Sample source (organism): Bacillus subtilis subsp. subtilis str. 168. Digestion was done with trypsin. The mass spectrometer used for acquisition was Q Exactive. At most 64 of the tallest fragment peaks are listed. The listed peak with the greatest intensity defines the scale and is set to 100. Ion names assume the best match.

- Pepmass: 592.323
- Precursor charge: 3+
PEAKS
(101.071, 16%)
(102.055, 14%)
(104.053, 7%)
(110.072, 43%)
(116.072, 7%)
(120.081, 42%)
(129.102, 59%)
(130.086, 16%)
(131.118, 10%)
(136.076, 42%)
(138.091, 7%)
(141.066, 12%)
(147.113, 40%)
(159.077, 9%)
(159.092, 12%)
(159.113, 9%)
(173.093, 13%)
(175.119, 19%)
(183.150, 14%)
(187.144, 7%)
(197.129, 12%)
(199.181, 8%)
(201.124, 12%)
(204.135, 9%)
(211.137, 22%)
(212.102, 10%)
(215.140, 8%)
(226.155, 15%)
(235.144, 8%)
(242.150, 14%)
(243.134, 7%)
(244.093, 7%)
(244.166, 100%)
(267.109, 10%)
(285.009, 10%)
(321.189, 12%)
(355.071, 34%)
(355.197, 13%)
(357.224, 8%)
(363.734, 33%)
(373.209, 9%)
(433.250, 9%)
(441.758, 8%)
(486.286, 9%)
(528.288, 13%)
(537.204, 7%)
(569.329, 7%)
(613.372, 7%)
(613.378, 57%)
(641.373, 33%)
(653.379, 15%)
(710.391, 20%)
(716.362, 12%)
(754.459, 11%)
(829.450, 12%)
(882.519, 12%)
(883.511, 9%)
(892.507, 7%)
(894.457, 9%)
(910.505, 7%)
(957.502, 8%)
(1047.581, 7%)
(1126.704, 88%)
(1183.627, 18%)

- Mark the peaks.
  y1 at 147.113; y2 at 244.166; y3 at 373.209; y4 at 486.286; b4 at 528.288; b5 at 641.373; b5++ at 321.189; b6 at 754.459; b7 at 882.519; b7++ at 441.758; y1-H2O at 129.102; y1-NH3 at 130.086; y2-H2O at 226.155; y3-H2O at 355.197; y5-CH4SO at 569.329; y6-CH4SO at 716.362; y7-CH4SO at 829.450; y8-CH4SO at 957.502; b7-NH3++ at 433.250; a5 at 613.378; internal-M[Oxidation]M[Oxidation]IE at 537.204; imm Q at 101.071; imm E at 102.055; imm M at 104.053

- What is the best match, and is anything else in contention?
  KRNEILQLM[Oxidation]M[Oxidation]IEPK - 99%

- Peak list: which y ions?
  y1, y2, y3 and y4.